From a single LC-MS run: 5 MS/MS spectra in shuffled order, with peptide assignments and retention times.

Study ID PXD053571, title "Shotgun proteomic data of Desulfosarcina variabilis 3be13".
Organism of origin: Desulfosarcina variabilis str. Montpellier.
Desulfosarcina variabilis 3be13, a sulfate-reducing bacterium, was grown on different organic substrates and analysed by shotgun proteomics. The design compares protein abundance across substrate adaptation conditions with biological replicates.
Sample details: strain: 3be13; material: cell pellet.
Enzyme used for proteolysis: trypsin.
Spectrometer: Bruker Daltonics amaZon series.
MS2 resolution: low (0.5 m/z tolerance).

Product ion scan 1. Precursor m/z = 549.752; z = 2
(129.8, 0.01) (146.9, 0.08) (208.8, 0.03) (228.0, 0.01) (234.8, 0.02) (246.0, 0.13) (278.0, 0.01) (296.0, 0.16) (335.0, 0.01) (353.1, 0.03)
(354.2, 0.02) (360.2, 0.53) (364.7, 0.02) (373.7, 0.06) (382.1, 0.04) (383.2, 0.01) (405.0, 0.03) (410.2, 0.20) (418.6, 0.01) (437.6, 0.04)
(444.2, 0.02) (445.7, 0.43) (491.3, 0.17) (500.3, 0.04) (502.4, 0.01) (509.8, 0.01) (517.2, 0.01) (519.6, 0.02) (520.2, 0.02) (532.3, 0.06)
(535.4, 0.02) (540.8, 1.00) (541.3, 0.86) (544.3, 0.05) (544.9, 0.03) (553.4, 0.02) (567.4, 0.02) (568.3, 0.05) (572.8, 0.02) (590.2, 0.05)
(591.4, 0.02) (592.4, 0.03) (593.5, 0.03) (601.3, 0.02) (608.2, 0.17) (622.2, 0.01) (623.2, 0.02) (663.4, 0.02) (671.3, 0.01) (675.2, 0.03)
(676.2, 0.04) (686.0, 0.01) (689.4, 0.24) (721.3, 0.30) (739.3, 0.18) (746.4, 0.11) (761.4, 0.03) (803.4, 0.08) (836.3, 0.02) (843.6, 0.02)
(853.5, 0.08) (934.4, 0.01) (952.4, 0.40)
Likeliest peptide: (-17.03)-QPSGGPTMNVK, probability 99%
Peak identities: 246.0: y2, 296.0: b3, 353.1: b4, 360.2: y3, 373.7: y7++, 382.1: a5, 410.2: b5, 445.7: y9++, 491.3: y4, 540.8: p-H2O++, 590.2: b7-H2O, 591.4: b7-H2O iso1, 592.4: y5, 608.2: b7, 689.4: y6, 721.3: b8-H2O, 739.3: b8, 746.4: y7, 803.4: y8, 853.5: b9, 952.4: b10
Recorded at 69.0 min

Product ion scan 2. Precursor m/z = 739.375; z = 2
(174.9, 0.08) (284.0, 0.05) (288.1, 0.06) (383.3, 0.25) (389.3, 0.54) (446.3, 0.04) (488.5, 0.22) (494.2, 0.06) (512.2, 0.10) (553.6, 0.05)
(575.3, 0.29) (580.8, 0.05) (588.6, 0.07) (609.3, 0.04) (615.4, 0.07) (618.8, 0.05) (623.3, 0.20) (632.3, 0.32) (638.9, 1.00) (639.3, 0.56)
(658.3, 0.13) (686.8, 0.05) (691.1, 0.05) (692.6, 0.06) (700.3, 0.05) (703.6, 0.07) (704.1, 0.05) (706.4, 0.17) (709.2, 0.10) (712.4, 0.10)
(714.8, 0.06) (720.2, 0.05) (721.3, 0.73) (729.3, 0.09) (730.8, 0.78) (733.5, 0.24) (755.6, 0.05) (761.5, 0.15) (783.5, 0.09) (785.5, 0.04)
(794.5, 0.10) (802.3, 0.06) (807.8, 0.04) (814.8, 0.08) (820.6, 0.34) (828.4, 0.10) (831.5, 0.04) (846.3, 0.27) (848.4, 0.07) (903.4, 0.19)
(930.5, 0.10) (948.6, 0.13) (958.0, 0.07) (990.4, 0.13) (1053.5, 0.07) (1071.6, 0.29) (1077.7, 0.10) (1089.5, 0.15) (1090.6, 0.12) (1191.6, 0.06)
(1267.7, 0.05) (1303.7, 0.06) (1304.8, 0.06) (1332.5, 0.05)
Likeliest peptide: DVSVEQSTGSVTLR, probability 99%
Peak identities: 284.0: b3-H2O, 288.1: y2, 383.3: b4-H2O, 389.3: y3, 488.5: y4, 512.2: b5-H2O, 575.3: y5, 615.4: y6-NH3, 623.3: y12-H2O++, 632.3: y6, 658.3: b6, 733.5: y7, 820.6: y8, 828.4: b8-H2O, 846.3: b8, 903.4: b9, 930.5: y9-H2O, 948.6: y9, 990.4: b10, 1071.6: b11-H2O, 1077.7: y10, 1089.5: b11, 1090.6: b11 iso1, 1303.7: b13, 1304.8: b13 iso1
Recorded at 84.3 min

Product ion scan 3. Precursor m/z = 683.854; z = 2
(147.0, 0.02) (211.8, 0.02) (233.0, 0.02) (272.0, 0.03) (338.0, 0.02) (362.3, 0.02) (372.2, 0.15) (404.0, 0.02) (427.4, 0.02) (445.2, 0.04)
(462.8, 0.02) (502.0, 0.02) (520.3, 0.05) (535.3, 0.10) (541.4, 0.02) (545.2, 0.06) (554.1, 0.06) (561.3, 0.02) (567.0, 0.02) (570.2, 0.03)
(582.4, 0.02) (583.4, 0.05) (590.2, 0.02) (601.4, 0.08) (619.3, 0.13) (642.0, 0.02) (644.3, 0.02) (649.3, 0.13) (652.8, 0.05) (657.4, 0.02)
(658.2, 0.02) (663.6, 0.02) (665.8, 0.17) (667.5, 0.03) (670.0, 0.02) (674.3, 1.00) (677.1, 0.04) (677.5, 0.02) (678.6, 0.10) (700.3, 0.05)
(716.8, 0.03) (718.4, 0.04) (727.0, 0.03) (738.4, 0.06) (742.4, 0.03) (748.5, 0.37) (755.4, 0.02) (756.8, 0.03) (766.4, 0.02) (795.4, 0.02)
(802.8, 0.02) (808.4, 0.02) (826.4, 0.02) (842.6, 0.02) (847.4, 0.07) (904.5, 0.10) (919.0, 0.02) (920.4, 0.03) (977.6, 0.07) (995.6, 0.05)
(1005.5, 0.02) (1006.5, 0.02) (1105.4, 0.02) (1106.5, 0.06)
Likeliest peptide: LFTTGVVNYPGAK, probability 99%
Peak identities: 147.0: y1, 372.2: y4, 445.2: b4-H2O, 520.3: b5, 535.3: y5, 601.4: b6-H2O, 619.3: b6, 649.3: y6, 700.3: b7-H2O, 718.4: b7, 748.5: y7, 847.4: y8, 904.5: y9, 977.6: b9-H2O, 995.6: b9
Recorded at 106.2 min

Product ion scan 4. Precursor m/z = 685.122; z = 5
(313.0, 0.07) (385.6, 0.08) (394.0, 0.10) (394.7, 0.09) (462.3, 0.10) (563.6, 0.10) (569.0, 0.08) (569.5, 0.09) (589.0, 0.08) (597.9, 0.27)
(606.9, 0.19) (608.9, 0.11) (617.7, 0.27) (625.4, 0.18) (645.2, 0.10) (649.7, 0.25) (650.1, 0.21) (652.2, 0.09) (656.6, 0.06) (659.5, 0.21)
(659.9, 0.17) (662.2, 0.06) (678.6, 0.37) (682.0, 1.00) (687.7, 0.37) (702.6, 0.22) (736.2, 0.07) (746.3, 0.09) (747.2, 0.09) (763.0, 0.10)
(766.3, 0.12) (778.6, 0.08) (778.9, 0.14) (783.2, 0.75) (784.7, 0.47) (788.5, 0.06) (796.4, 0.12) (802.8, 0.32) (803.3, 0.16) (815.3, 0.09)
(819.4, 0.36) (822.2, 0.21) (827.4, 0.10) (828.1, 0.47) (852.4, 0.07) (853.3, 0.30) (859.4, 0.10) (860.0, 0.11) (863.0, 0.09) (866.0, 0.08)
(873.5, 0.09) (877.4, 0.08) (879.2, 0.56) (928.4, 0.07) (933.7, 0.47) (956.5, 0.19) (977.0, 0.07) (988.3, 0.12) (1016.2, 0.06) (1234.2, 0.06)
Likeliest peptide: FFDKC(+57.02)ELEFTHHLIDDFRDPAYYTWR, probability 99%
Peak identities: 313.0: y4++, 394.7: y5++, 462.3: y3, 606.9: b14+++, 608.9: b9++, 625.4: y4, 645.2: b15+++, 656.6: y15+++, 659.5: b10++, 702.6: y16+++, 784.7: b18+++, 788.5: y5, 796.4: b12++, 802.8: y12++, 827.4: b6, 828.1: y19+++, 853.3: b13++, 859.4: y6 or y13++, 866.0: y20+++, 879.2: b21+++, 956.5: y7
Recorded at 258.8 min

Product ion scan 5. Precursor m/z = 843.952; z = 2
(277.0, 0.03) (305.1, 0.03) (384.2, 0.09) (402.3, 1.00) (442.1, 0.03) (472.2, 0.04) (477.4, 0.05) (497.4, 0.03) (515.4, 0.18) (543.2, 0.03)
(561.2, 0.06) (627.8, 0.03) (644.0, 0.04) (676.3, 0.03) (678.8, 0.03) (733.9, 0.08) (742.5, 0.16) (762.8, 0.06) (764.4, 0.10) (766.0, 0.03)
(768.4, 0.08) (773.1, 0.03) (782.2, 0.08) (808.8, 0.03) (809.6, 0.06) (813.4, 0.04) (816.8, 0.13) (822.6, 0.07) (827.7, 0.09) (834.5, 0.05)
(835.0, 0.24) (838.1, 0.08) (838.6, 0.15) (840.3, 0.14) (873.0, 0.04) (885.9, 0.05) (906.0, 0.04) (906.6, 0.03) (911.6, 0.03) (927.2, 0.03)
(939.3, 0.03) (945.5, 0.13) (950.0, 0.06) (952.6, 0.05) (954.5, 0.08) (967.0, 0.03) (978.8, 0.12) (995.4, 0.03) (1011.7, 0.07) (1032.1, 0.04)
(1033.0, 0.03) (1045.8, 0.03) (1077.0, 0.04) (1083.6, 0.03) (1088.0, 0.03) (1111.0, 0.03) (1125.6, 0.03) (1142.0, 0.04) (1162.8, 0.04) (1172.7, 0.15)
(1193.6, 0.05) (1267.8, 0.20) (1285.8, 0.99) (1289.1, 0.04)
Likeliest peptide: AGLGMMDGVLNLIPSAK, probability 99%
Peak identities: 305.1: y3, 384.2: y4-H2O, 402.3: y4, 515.4: y5, 543.2: b6-H2O, 561.2: b6, 676.3: b7, 742.5: y7, 835.0: p-H2O++, 838.6: y8-NH3, 945.5: b10, 1011.7: y10, 1172.7: b12, 1267.8: b13-H2O, 1285.8: b13
Recorded at 184.8 min